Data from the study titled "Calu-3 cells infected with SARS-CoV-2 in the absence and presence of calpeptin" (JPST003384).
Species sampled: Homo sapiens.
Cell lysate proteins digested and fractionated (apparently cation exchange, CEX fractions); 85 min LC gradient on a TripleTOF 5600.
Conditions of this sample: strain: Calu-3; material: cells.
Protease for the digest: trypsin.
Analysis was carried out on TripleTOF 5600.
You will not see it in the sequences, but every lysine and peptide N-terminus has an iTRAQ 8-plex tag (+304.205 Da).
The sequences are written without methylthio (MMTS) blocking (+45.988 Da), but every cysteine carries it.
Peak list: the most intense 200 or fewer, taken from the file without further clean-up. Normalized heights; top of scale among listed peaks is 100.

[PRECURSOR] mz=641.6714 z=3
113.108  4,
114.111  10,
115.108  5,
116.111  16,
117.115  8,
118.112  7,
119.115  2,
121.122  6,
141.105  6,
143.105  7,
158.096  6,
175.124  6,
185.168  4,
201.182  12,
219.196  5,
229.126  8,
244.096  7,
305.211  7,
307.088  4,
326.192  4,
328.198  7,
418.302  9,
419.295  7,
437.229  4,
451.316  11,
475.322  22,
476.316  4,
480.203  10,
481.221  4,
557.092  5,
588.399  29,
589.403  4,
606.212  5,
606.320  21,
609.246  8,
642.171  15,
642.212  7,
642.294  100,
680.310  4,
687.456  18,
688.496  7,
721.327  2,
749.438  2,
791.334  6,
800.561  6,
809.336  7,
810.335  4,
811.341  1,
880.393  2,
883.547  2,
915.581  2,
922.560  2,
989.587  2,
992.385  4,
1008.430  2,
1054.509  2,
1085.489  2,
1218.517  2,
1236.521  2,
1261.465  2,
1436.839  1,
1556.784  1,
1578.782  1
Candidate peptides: {"LGLVLDQAEAEGVCR": 0.99}
Mods: only the fixed ones
Monoisotopic mass: 1921.9908 Da
Share of listed intensity explained: 38%
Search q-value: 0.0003
From protein: Calcyphosin (CAPS, Q13938)
Neutral mass: 1921.992 Da
Residues the ladder does not order: Q7-A8, E9-A10, G12-R15
Ions assigned:
  113.11 tag reporter
  114.11 tag reporter
  115.11 tag reporter
  116.11 tag reporter
  117.12 tag reporter
  118.11 tag reporter
  119.12 tag reporter
  121.12 tag reporter
  158.10 y1-NH3
  305.21 cleaved tag
  307.09 y2-NH3
  418.30 b1
  475.32 b2
  480.20 y4
  588.40 b3
  589.40 b3 isotope
  609.25 y5
  791.33 y7-H2O
  800.56 b5
  809.34 y7
  810.34 y7 isotope
  811.34 y7 2nd isotope
  915.58 b6
  1008.43 y9
  1218.52 y11-H2O
  1236.52 y11